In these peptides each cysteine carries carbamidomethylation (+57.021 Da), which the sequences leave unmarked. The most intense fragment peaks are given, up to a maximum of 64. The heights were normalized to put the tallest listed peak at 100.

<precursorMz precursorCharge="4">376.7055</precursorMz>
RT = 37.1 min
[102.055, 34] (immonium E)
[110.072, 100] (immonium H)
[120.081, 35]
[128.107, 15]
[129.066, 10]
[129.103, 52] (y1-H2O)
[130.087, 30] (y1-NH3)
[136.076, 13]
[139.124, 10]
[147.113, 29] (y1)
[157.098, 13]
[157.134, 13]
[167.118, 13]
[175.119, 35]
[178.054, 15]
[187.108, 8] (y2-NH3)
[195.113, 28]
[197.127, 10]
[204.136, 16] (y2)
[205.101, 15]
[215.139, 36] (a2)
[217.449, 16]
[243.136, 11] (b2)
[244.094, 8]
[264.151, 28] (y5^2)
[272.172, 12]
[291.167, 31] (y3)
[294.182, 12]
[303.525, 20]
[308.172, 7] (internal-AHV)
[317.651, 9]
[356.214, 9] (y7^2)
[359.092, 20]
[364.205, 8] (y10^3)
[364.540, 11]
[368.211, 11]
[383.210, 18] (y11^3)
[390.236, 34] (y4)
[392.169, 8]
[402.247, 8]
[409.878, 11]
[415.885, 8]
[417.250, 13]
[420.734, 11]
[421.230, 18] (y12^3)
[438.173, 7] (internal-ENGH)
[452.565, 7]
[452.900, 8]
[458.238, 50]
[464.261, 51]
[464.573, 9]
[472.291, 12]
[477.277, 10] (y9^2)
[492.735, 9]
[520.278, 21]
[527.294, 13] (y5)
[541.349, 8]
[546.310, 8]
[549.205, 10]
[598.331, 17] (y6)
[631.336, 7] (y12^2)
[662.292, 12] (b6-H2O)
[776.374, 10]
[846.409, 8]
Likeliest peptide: LENGHEILAHVSGK
Probability: 0.99
Precursor mass error: +5.8 ppm; Intensity explained: 47%; Bond coverage: 11 of 13; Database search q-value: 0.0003; Measured neutral mass: 1502.793 Da

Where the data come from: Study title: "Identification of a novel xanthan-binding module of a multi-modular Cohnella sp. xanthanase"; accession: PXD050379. Species of origin: Cohnella sp. Experimental condition: strain: 56 VKM B-36720; genome: JAZDQE000000000; material: culture supernatant (secretome); extract: in-gel tryptic digest. Proteolysis: trypsin. Mass spectrometer Q Exactive HF, fragmentation HCD.